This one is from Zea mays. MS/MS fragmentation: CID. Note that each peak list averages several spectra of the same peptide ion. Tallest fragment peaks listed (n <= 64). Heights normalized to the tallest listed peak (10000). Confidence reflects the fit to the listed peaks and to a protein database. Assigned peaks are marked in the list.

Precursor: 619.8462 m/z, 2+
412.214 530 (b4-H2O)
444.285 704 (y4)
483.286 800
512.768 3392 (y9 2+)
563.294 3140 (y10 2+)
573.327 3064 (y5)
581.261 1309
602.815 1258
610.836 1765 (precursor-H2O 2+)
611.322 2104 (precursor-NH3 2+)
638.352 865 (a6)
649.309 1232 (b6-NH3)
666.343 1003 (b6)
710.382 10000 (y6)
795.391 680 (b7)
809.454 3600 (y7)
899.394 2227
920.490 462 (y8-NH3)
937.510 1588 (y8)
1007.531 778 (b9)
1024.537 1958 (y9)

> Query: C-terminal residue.
Arginine, written R.

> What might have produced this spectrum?
LTSQVHEIVGR, 99%

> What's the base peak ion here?
What appears at m/z 710.382 is y6, namely the last 6 residues (HEIVGR), charge 1+.

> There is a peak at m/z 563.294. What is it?
You are looking at y10 2+ at m/z 563.294, which corresponds to the last 10 residues (TSQVHEIVGR), charge 2+.

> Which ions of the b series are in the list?
b6, b7 and b9.

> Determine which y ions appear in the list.
y4, y5, y6, y7, y8, y9 and y10.